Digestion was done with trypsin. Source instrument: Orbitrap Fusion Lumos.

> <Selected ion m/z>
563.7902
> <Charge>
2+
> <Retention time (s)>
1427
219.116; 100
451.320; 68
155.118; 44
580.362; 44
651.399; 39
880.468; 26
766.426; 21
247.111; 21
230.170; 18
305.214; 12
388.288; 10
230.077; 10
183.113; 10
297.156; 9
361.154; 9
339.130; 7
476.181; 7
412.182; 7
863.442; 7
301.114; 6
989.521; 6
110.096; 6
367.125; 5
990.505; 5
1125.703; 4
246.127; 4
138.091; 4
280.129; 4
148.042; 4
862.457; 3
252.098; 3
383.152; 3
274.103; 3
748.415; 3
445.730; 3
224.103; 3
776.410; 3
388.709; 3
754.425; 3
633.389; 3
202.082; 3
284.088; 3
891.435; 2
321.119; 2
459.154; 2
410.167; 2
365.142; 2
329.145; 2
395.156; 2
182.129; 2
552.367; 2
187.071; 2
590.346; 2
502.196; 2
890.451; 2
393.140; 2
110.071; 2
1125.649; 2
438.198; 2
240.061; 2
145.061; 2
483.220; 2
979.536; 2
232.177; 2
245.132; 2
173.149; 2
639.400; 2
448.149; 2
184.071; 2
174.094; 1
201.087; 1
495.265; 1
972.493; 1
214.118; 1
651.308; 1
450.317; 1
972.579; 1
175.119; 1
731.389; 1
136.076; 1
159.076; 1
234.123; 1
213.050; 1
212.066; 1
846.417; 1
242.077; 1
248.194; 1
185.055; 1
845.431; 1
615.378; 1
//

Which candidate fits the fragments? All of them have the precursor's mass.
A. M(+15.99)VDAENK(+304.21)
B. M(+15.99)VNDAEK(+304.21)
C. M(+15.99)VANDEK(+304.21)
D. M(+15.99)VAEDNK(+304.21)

Answer: B (M(+15.99)VNDAEK(+304.21)).

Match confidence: 0.99
Annotation: 159.08 internal DA-CO | 183.11 b_2-CH4SO | 187.07 internal DA | 201.09 internal AE | 202.08 internal ND-CO | 214.12 internal VN | 219.12 a_2 | 230.08 internal ND | 247.11 b_2 | 297.16 b_3-CH4SO | 301.11 internal NDA | 305.21 cleaved tag | 329.15 internal VND | 361.15 b_3 | 412.18 b_4-CH4SO | 451.32 y_1 | 459.15 b_4-NH3 | 476.18 b_4 | 483.22 b_5-CH4SO | 580.36 y_2 | 633.39 y_3-H2O | 651.40 y_3 | 748.42 y_4-H2O | 766.43 y_4 | 862.46 y_5-H2O | 863.44 y_5-NH3 | 880.47 y_5 | 979.54 y_6